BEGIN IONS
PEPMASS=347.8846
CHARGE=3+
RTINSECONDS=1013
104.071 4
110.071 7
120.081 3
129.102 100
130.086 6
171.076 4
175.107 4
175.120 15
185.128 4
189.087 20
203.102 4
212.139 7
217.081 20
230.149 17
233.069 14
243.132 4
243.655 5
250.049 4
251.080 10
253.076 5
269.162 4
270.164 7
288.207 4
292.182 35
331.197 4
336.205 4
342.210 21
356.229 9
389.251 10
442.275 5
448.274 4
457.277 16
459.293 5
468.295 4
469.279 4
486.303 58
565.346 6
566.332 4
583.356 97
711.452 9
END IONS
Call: KTTKPPTLR 99%
Error: -2.2 ppm
Protein match: Uncharacterized protein FAM120AOS (FAM120AOS, Q5T036)
Residues: 242-250
Protein's organism: Homo sapiens
Precursor neutral mass: 1040.632 Da
Stretches of unproven order: T7-L8
Marked peaks: 175.120 y1, 389.251 y3, 486.303 y4, 243.655 y4++, 583.356 y5, 292.182 y5++, 711.452 y6, 356.229 y6++, 457.277 y8++, 230.149 b2, 331.197 b3, 459.293 b4, 468.295 y4-H2O, 469.279 y4-NH3, 565.346 y5-H2O, 566.332 y5-NH3, 448.274 y8-H2O++, 212.139 b2-H2O, 270.164 b5-NH3++, 342.210 p-NH3+++, 175.107 internal-TT-CO, 203.102 internal-TT

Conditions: The sample derives from Homo sapiens. The sample: strain: HCC1143; material: cells; extract: HLA class I bound peptides (immunoprecipitation); method: Q Exactive. These are HCD spectra.